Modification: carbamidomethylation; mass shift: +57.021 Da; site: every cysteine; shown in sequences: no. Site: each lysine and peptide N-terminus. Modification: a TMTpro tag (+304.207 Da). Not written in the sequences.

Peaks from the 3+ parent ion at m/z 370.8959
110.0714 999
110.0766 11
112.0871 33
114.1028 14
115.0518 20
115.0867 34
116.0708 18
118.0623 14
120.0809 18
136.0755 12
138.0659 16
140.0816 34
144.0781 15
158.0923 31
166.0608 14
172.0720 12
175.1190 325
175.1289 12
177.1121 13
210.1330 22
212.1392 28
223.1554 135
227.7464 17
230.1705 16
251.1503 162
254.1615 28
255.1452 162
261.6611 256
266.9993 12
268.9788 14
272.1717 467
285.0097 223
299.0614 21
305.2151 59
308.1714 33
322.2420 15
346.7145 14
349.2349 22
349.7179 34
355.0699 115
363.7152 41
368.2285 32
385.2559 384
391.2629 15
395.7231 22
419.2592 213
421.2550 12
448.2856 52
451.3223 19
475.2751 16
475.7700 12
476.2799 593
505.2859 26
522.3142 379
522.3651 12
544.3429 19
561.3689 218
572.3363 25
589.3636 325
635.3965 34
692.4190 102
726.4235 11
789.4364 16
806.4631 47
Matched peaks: 110.0714 H immonium, 112.0871 R-NH3 immonium, 158.0923 y1-NH3, 175.1190 y1, 223.1554 internal LH-CO, 251.1503 internal LH, 254.1615 y2-H2O, 255.1452 y2-NH3, 261.6611 y4 2+, 272.1717 y2, 305.2151 cleaved tag, 308.1714 internal GLH, 346.7145 y6 2+, 363.7152 b4 2+, 368.2285 y3-NH3, 385.2559 y3, 391.2629 a1, 419.2592 b1, 421.2550 internal GLHL, 448.2856 a2, 476.2799 b2, 505.2859 y4-NH3, 522.3142 y4, 561.3689 a3, 572.3363 b3-NH3, 589.3636 b3, 635.3965 y5, 692.4190 y6, 726.4235 b4
Best match: NGLHLPR
Chance of being right: 0.99
Formula: C43[13C]7H84N14[15N]2O12
Calculated mass: 1109.6630 Da
Precursor mass error: +2.6 ppm
Intensity explained: 84%
Bond coverage: 6 of 6
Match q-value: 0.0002
Organism: Homo sapiens
Neutral mass: 1109.666 Da

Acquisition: Sample species: Homo sapiens. Sample conditions: material: cells. Digestion protease: trypsin. The data were collected using HCD fragmentation.